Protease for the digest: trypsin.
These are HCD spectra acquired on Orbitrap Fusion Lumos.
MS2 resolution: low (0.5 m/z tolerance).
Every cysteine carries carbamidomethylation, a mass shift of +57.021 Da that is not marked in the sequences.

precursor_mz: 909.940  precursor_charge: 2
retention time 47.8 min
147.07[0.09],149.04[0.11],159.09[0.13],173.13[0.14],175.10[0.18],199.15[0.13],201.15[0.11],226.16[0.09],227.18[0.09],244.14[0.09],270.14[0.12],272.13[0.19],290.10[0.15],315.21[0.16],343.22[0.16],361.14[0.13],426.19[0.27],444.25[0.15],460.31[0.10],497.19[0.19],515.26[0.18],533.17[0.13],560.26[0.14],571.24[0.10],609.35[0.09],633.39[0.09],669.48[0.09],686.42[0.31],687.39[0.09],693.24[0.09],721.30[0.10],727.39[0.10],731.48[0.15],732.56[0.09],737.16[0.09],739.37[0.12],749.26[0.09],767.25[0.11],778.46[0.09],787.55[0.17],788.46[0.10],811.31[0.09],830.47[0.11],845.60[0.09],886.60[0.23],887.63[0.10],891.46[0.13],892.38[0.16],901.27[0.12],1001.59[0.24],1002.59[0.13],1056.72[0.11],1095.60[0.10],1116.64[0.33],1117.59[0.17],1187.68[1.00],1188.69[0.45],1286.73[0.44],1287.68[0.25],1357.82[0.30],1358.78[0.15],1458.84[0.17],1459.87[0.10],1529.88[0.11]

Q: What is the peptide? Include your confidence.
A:
#1 ECATAVADDVTPEALTR (prob. 99%)

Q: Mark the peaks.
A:
- 175.10: y1
- 272.13: b2-H2O
- 290.10: b2
- 343.22: b3-H2O
- 361.14: b3
- 444.25: b4-H2O
- 460.31: y4
- 515.26: b5-H2O
- 533.17: b5
- 669.48: y6-NH3
- 686.42: y6
- 687.39: y6 13C
- 787.55: y7
- 788.46: y7 13C
- 845.60: y16++
- 886.60: y8
- 887.63: y8 13C
- 901.27: precursor-H2O++
- 1001.59: y9
- 1002.59: y9 13C
- 1116.64: y10
- 1117.59: y10 13C
- 1187.68: y11
- 1188.69: y11 13C
- 1286.73: y12
- 1287.68: y12 13C
- 1357.82: y13
- 1358.78: y13 13C
- 1458.84: y14
- 1459.87: y14 13C
- 1529.88: y15

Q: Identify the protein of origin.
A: Trypanosoma glutamic acid/alanine-rich protein domain-containing protein (Tb05.45E22.280, Q57Z47), residues 159 to 175.

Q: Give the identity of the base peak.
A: The signal at m/z 1187.68 is annotated y11: the last 11 residues (ADDVTPEALTR), charge 1+.